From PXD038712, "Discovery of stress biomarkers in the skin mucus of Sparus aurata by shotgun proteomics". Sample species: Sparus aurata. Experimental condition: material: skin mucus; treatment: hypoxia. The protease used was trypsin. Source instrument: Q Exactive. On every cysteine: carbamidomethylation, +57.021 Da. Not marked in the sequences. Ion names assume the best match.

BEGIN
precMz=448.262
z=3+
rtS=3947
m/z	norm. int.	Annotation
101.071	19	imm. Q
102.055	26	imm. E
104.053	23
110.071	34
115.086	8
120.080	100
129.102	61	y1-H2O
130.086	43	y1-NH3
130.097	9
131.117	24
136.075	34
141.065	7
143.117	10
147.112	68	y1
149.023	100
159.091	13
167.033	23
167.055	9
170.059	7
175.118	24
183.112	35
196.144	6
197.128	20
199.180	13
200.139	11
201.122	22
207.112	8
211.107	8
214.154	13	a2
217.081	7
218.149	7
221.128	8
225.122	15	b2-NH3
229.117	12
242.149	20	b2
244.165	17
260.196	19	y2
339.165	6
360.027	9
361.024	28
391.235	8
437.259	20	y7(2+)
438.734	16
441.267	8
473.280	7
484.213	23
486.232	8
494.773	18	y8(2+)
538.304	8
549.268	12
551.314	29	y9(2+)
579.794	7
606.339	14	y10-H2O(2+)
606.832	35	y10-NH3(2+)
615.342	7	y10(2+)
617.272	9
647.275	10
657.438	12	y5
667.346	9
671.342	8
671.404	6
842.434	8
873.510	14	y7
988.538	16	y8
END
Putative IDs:
1) IQLDSELRQIK: very high
Molecular formula: C58H103N17O19
Calculated mass: 1341.7616 Da
Intensity explained: 36%
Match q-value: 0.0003
Source protein: Envoplakin-like (LOC115575925, A0A671TZM8)
Taxon: Sparus aurata
Measured neutral mass: 1341.764 Da
Residues whose order the peaks leave open: S5-E6, L7-Q9